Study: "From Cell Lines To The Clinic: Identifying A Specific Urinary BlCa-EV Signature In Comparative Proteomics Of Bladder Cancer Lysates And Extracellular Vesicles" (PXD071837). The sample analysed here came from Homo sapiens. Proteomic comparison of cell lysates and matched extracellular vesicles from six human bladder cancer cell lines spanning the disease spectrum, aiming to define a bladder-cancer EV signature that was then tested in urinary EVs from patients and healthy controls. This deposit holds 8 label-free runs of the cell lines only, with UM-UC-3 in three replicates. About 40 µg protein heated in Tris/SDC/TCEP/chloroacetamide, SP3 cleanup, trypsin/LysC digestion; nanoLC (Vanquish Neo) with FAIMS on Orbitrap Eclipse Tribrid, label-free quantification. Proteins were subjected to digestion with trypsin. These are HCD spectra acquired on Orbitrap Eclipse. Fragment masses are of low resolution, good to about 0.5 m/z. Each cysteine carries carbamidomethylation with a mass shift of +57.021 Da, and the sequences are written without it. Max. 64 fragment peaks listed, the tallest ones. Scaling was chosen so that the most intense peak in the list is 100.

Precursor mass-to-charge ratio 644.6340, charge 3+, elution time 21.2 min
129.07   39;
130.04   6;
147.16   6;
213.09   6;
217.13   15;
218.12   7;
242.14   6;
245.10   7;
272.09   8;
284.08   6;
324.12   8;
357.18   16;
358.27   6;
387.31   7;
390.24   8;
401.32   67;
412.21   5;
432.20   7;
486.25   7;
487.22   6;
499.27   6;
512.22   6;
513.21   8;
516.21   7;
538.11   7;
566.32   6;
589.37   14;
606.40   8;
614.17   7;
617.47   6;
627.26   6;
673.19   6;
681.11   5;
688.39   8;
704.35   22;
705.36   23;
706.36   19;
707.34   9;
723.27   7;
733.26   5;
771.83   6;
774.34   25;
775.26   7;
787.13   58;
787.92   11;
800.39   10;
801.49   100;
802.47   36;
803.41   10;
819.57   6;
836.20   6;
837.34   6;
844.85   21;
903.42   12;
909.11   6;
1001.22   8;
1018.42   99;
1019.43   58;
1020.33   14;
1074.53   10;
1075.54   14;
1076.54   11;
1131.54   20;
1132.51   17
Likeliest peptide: RTEEEEEDLPDAQTAAK
Match probability: 99%
Chemical formula: C78H126N22O35
Explained intensity: 57%
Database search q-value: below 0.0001
Protein: Regulator of G-protein signaling 10 (RGS10, O43665)
Position in protein: 157-173
Observed mass: 1930.880 Da
Residues the ladder does not order: R1-E3, A12-Q13, T14-A16
What each peak is: 147.16 -> y1 +K, 390.24 -> y4 +TAA, 589.37 -> y6 +AQ, 704.35 -> y7 +D, 801.49 -> y8 +P, 401.32 -> y8++, 387.31 -> b3 +RTE, 516.21 -> b4 +E, 774.34 -> b6 +EE, 903.42 -> b7 +E, 1018.42 -> b8 +D, 1131.54 -> b9 +L, 566.32 -> b9++, 771.83 -> b13++, 499.27 -> b4-NH3, 627.26 -> b5-H2O, 129.07 -> a1 or y1-H2O, 775.26 -> b6 M+1, 802.47 -> y8 M+1, 1019.43 -> b8 M+1, 1132.51 -> b9 M+1